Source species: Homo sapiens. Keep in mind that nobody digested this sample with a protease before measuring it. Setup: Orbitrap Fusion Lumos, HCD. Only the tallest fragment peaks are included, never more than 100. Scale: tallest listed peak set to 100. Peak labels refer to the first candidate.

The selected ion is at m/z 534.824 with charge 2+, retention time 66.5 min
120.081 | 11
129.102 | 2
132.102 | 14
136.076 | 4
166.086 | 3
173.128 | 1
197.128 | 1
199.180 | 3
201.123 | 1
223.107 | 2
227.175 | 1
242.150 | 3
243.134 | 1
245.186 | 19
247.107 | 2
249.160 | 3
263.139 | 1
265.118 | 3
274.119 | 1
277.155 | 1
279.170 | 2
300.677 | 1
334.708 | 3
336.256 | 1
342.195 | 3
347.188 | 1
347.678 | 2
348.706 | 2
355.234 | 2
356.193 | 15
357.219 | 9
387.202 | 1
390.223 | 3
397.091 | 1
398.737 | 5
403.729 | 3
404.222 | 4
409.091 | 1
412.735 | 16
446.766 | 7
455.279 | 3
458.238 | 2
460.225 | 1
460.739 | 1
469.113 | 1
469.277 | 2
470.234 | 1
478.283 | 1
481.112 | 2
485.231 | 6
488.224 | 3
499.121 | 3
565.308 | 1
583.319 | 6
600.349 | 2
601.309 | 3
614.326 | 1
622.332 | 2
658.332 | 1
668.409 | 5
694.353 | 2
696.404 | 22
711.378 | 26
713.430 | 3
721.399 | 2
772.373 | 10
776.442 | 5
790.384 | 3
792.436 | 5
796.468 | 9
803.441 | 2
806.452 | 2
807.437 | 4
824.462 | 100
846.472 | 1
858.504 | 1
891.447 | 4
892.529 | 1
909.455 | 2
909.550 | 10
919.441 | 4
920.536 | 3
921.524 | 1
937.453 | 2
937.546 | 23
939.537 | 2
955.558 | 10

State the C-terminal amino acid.
Leucine or isoleucine, written L/I.

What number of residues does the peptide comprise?
9 amino acid residues.

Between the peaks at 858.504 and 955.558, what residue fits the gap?
That is a gap of 97.054, so it matches proline (P) (residue mass 97.053).

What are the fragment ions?
132.102 is y1, 245.186 is y2, 858.504 is y7, 955.558 is y8, 478.283 is y8^2, 583.319 is b5, 696.404 is b6, 348.706 is b6^2, 824.462 is b7, 412.735 is b7^2, 937.546 is b8, 469.277 is b8^2, 227.175 is y2-H2O, 355.234 is y3-H2O, 565.308 is b5-H2O, 806.452 is b7-H2O, 807.437 is b7-NH3, 403.729 is b7-H2O^2, 404.222 is b7-NH3^2, 668.409 is a6, 796.468 is a7, 909.550 is a8, 173.128 is SL-CO internal, 201.123 is SL internal, 242.150 is LQ internal, 470.234 is PRES internal, 711.378 is PRESLQ internal

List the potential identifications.
IPRESLQLI, probability 99%

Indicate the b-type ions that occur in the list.
b5, b6, b7 and b8.

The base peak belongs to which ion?
The peak at m/z 824.462 belongs to b7, i.e. the first 7 residues (IPRESLQ), charge 1+.